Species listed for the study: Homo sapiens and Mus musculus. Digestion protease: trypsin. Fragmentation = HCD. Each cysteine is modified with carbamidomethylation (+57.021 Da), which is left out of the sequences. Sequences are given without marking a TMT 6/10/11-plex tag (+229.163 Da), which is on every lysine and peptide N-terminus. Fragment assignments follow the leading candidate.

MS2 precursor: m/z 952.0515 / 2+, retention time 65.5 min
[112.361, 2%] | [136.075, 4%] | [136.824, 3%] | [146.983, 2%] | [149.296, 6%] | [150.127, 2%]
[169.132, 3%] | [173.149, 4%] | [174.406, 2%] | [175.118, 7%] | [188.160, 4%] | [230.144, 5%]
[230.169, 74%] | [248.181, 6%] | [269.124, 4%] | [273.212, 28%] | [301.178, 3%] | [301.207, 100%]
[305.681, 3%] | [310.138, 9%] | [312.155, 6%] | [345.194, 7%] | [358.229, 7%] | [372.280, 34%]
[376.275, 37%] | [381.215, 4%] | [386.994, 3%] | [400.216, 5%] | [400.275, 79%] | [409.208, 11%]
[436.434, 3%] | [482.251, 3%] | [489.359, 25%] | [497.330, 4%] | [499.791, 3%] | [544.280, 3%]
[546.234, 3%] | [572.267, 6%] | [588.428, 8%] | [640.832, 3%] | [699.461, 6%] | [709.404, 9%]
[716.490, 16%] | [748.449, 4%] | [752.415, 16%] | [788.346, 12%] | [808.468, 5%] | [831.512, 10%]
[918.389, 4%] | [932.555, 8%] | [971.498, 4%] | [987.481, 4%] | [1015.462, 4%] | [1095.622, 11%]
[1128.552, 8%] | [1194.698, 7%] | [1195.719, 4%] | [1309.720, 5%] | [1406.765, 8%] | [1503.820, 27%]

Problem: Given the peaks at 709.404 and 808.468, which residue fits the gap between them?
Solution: Observed difference: 99.064. Matching residue: valine (V). Residue mass: 99.068.

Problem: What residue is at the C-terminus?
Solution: Lysine, symbol K.

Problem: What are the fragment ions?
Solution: 136.075 = immonium Y | 230.169 = tag ion | 273.212 = a1 | 301.207 = b1 | 310.138 = PPD internal | 312.155 = PDV internal | 372.280 = a2 | 376.275 = y1 | 400.275 = b2 | 409.208 = VPPD internal | 489.359 = y2 | 497.330 = b3 | 572.267 = PPDVY internal | 588.428 = y3 | 699.461 = y4-NH3 | 709.404 = b5 | 716.490 = y4 | 752.415 = y11²⁺ | 808.468 = b6 | 831.512 = y5 | 932.555 = y6 | 1095.622 = y7 | 1194.698 = y8 | 1309.720 = y9 | 1406.765 = y10 | 1503.820 = y11

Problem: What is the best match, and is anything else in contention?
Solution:
#1 AVPPDVYTDQVIK: almost certain, 99%

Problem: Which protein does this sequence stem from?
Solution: Integrator complex subunit 8 (INTS8, Q75QN2, Homo sapiens), residues 870 to 882 (not unique: other genes encoding it, 1).